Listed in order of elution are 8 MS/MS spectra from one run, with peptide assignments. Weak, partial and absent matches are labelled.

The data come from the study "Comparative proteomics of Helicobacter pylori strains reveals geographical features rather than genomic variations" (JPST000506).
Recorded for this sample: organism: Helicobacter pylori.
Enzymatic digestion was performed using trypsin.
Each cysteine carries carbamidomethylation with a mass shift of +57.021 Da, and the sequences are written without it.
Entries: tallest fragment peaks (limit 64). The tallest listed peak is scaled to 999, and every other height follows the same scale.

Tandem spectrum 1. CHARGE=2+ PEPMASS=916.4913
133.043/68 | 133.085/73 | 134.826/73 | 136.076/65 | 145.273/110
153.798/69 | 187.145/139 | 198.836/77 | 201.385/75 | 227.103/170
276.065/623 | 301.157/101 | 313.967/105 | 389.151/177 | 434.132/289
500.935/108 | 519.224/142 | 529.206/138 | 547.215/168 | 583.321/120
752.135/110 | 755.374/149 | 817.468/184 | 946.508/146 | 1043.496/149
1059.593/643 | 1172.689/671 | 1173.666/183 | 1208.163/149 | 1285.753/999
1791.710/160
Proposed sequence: SACDILLLEEDLSLLK
P(correct): 90%
Alternatives: none
Formula: C80H138N18O28S
Theoretical neutral mass: 1830.9649 Da
Error: +1.7 ppm
Backbone bonds with an ion: 6 of 15
Neutral mass: 1830.968 Da
Stretches of unproven order: S1-D4, E10-K16
Interpreted peaks:
m/z 133.04: C(cam) immonium
m/z 276.07: internal CD
m/z 389.15: internal CDI
m/z 434.13: b4
m/z 519.22: a5
m/z 529.21: b5-H2O
m/z 547.22: b5
m/z 755.37: b7-H2O
m/z 817.47: y7
m/z 946.51: y8
m/z 1059.59: y9
m/z 1172.69: y10
m/z 1285.75: y11

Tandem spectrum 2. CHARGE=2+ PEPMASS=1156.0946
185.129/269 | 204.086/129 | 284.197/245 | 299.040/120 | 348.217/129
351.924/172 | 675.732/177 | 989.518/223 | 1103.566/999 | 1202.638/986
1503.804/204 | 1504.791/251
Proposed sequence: LAVFDFDSTLVNAETIESLAR
P(correct): 90%
Alternatives: none
Formula: C103H163N25O35
Theoretical neutral mass: 2310.1743 Da
Error: +0.1 ppm
Backbone bonds with an ion: 6 of 20
Neutral mass: 2310.175 Da
Stretches of unproven order: L1-A2, F4-D7, S8-L10, A13-R21
Interpreted peaks:
m/z 185.13: b2
m/z 284.20: b3
m/z 989.52: y9
m/z 1103.57: y10
m/z 1202.64: y11
m/z 1503.80: y14

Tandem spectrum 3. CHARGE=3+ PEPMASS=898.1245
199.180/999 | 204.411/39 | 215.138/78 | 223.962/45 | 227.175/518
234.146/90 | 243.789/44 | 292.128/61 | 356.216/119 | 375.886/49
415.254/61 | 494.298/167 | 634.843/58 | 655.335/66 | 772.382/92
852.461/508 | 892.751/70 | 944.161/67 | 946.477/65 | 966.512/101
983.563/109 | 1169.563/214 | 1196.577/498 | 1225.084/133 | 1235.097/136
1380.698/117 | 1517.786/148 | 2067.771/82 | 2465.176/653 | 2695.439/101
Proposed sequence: LLESETM[+15.9949]ELLHAITENPNFLFSK
P(correct): 90%
Alternatives: none
Formula: C121H190N28O39S
Theoretical neutral mass: 2691.3466 Da
Error: +1.9 ppm
Backbone bonds with an ion: 10 of 22
Neutral mass: 2691.352 Da
Stretches of unproven order: S4-L10, T14-E15, P17-F19, L20-F21, S22-K23
Interpreted peaks:
m/z 199.18: a2
m/z 215.14: internal IT
m/z 227.18: b2
m/z 234.15: y2
m/z 356.22: b3
m/z 494.30: y4
m/z 655.34: y11^2
m/z 852.46: y7
m/z 966.51: y8
m/z 1196.58: y10
m/z 1225.08: y21-NH3^2
m/z 1380.70: y12
m/z 1517.79: y13

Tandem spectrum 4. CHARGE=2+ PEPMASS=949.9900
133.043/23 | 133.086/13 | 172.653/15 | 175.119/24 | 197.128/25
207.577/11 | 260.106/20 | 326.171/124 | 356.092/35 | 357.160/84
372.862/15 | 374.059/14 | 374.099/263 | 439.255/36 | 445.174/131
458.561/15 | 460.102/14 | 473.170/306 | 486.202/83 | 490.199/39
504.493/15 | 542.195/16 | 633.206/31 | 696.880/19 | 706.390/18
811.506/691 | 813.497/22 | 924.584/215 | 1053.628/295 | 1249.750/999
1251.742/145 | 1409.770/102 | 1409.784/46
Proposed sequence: CTEVCPVEIPLAELIR
P(correct): 90%
Alternatives: none
Formula: C82H139N21O26S2
Theoretical neutral mass: 1897.9642 Da
Error: +0.7 ppm
Backbone bonds with an ion: 6 of 15
Neutral mass: 1897.965 Da
Stretches of unproven order: C1-V4, P6-V7, P10-I15
Interpreted peaks:
m/z 133.04: a1
m/z 175.12: y1
m/z 197.13: internal PV
m/z 260.11: internal VC
m/z 326.17: internal PVE
m/z 357.16: internal VCP
m/z 439.26: internal PVEI
m/z 486.20: internal EVCP
m/z 490.20: b4
m/z 696.88: y12-NH3^2
m/z 811.51: y7
m/z 924.58: y8
m/z 1053.63: y9
m/z 1249.75: y11
m/z 1409.78: y12

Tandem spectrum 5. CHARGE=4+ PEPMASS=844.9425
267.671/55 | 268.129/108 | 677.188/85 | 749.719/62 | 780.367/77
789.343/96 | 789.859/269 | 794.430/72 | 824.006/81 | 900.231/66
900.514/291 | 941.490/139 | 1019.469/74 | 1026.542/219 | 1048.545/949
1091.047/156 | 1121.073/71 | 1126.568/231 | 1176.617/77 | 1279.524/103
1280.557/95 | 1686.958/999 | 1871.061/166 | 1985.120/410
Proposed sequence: FPFVETAENEDLNAIVANILKPSGDFEIRK
P(correct): 60%
Alternatives: other (prob. 40%)
Neutral mass: 3375.741 Da
Interpreted peaks:
m/z 794.43: y14^2
m/z 900.51: y16^2
m/z 1048.55: y9
m/z 1176.62: y10
m/z 1279.52: b11
m/z 1686.96: y15
m/z 1871.06: y17
m/z 1985.12: y18

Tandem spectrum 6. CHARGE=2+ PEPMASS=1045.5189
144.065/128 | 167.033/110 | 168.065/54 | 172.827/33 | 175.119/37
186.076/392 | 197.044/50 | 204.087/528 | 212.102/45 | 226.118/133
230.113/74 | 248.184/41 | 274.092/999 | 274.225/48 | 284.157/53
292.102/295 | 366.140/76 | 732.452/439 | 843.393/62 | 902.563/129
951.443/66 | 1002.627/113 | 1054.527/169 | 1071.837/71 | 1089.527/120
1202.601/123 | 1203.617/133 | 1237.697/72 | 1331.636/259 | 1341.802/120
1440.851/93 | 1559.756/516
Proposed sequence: TQSTIDLELEEVEELWR
P(correct): 45%
Alternatives: TQSTIDLEIEEVEELWR (prob. 45%)
Neutral mass: 2089.023 Da
Interpreted peaks (top candidate):
m/z 175.12: y1
m/z 212.10: b2-H2O
m/z 230.11: b2
m/z 1089.53: y8
m/z 1202.60: y9
m/z 1331.64: y10
m/z 1559.76: y12

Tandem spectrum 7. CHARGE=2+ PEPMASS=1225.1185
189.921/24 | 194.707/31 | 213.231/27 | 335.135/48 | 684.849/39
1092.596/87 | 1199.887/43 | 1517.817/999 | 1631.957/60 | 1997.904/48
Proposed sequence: NYGAYSYLPQSIEGFLSLEGLK
P(correct): 60%
Alternatives: other (prob. 40%)
Neutral mass: 2448.222 Da
Interpreted peaks:
m/z 335.14: b3
m/z 1092.60: y10
m/z 1517.82: y14

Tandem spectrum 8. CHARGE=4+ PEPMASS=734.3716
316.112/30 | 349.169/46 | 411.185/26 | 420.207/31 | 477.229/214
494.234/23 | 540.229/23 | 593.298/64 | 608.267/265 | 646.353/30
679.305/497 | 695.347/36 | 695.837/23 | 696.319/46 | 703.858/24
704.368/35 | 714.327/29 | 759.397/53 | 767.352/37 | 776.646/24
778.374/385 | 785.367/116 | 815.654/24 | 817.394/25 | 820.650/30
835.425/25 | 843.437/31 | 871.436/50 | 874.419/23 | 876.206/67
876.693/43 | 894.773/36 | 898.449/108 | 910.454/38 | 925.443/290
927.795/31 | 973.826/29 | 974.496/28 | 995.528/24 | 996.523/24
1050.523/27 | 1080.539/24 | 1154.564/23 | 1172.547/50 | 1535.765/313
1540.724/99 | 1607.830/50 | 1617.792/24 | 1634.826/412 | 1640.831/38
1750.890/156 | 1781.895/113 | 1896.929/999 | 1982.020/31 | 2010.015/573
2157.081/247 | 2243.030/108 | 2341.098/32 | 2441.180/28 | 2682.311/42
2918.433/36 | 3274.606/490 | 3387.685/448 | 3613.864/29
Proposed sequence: IDKPAAEPDRVVDEVFDLFVAMGASDK
P(correct): 99%
Alternatives: none
Formula: C130H204N32O43S
Theoretical neutral mass: 2933.4481 Da
Error: +3.1 ppm
Backbone bonds with an ion: 13 of 26
Neutral mass: 2933.457 Da
Stretches of unproven order: I1-V12, S25-K27
Interpreted peaks:
m/z 349.17: y3
m/z 420.21: y4
m/z 477.23: y5
m/z 608.27: y6
m/z 646.35: b12^2
m/z 679.31: y7
m/z 695.35: b13-NH3^2
m/z 703.86: b13^2
m/z 778.37: y8
m/z 925.44: y9
m/z 1535.77: b14
m/z 1617.79: b15-NH3
m/z 1634.83: b15
m/z 1781.90: b16
m/z 1896.93: b17
m/z 1982.02: a18
m/z 2010.02: b18
m/z 2157.08: b19
m/z 2441.18: b22-NH3